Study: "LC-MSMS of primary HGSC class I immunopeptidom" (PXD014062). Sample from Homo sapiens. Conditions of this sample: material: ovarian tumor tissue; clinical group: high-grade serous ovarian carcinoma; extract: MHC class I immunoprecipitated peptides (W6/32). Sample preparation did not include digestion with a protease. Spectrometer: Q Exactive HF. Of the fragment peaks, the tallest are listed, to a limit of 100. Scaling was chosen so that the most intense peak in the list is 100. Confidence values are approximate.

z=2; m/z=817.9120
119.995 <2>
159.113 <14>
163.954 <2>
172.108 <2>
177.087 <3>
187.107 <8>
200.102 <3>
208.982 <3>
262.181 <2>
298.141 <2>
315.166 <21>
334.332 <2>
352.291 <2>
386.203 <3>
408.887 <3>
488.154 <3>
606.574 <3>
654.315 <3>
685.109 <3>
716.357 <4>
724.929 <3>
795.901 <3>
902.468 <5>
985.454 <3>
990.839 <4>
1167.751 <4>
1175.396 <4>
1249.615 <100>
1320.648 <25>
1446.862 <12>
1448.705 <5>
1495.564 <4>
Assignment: SVQAPSYGARPVSSAAS
Estimated confidence: 0.90
Modifications: none; Chemical formula: C69H111N21O25; Calculated mass: 1633.8060 Da; Precursor mass error: +2.1 ppm; Intensity explained: 74%; Protein match: Keratin, type I cytoskeletal 18 (KRT18, P05783); Residues: 18-34; Protein's organism: Homo sapiens; Neutral mass: 1633.809 Da; Order taken from the database: S1-V2, P5-Y7, G8-A15, A16-S17
Annotated peaks: 159.113 a2; 172.108 int. QA-28; 177.087 y2; 187.107 b2; 200.102 int. QA; 298.141 b3-17; 315.166 b3; 386.203 b4; 902.468 y10; 1249.615 y13; 1320.648 y14; 1448.705 y15